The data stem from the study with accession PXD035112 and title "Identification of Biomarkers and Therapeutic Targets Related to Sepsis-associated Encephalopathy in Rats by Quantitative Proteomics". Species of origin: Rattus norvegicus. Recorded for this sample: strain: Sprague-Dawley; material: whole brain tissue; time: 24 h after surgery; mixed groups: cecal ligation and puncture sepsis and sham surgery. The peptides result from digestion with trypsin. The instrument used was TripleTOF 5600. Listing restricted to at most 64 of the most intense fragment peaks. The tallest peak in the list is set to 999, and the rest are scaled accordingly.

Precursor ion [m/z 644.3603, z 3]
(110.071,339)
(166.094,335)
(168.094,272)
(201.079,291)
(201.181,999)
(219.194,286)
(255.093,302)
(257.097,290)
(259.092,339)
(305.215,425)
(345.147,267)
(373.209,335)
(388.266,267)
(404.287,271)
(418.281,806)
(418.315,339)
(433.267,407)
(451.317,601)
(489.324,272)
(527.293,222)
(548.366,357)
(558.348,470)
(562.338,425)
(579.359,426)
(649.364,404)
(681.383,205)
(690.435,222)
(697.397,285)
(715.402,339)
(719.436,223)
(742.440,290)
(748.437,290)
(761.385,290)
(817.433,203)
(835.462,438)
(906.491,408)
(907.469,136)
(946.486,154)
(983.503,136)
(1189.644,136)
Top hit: (itraq8)-IAC(cam)VSAPSVYQK(itraq8)
Confidence: 0.99
Modified residues: an iTRAQ 8-plex tag on the N-terminus, carbamidomethylation on C3 and an iTRAQ 8-plex tag on K12; Elemental formula: C72[13C]14H143N21[15N]2O24S; Monoisotopic mass: 1930.0807 Da; Stretches of unproven order: I1-A2, P7-V9, Y10-Q11
Identified fragments:
(110.071,339) ?
(166.094,335) ?
(168.094,272) ?
(201.079,291) ?
(201.181,999) ?
(219.194,286) ?
(255.093,302) ?
(257.097,290) ?
(259.092,339) ?
(305.215,425) ?
(345.147,267) ?
(373.209,335) ?
(388.266,267) ?
(404.287,271) ?
(418.281,806) ?
(418.315,339) ?
(433.267,407) ?
(451.317,601) y_1
(489.324,272) b_2
(527.293,222) ?
(548.366,357) ?
(558.348,470) ?
(562.338,425) ?
(579.359,426) ?
(649.364,404) b_3
(681.383,205) ?
(690.435,222) ?
(697.397,285) ?
(715.402,339) ?
(719.436,223) ?
(742.440,290) y_3
(748.437,290) b_4
(761.385,290) ?
(817.433,203) ?
(835.462,438) b_5
(906.491,408) b_6
(907.469,136) ?
(946.486,154) ?
(983.503,136) ?
(1189.644,136) b_9